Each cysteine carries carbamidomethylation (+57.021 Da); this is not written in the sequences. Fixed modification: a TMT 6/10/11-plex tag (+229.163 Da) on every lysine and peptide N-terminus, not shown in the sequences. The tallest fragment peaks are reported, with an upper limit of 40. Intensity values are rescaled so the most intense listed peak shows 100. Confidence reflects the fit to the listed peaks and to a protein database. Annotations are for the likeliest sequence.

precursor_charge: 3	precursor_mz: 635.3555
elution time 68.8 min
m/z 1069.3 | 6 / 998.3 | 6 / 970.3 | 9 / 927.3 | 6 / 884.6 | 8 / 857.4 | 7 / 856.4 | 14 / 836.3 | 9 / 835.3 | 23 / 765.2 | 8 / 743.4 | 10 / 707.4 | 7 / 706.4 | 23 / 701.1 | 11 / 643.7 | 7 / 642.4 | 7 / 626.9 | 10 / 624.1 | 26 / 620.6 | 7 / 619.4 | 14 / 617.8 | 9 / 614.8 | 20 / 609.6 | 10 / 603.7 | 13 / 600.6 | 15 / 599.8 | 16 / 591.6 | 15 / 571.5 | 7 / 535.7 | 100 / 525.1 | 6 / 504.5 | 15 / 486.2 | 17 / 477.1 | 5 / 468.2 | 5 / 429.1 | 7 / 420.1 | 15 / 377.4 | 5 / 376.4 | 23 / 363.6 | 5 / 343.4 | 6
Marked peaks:
376.4 → y1 +K
504.5 → y2 +Q
619.4 → y3 +D
706.4 → y4 +S
835.3 → y5 +E
525.1 → y7++ +NV
571.5 → b3 +NVQ
642.4 → b4 +A
743.4 → b5 +T
856.4 → b6 +L
429.1 → b6++
535.7 → b8++ +NV
599.8 → b9++ +E
643.7 → b10++ +S
701.1 → b11++ +D
765.2 → b12++ +Q
486.2 → y2-H2O or b7++
377.4 → y1 M+1
620.6 → y3 M+1
707.4 → y4 M+1
836.3 → y5 M+1
857.4 → b6 M+1
Putative peptide: NVQATLNVESDQK
Estimated confidence: 0.99
Chemical formula: C75[13C]8H140N20[15N]2O28
Monoisotopic mass: 1903.0417 Da
Share of listed intensity explained: 64%
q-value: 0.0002
Protein: Protein phosphatase 1 regulatory subunit 17 (PPP1R17, O96001)
Organism: Homo sapiens
Observed mass: 1903.045 Da

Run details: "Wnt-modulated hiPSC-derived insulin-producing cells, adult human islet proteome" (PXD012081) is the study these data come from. Organism: Homo sapiens. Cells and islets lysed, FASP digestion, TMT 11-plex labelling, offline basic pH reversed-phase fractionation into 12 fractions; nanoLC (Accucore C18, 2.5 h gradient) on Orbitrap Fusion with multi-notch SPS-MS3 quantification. Sample details: run type: fraction series; material: hiPSC-derived pancreatic endocrine cells and adult pancreatic islets (mixed in TMT pool); extract: basic pH reversed-phase peptide fraction. Digested with trypsin. Fragment spectra were generated by CID and measured on Orbitrap Fusion. Fragment tolerance: 0.5 m/z.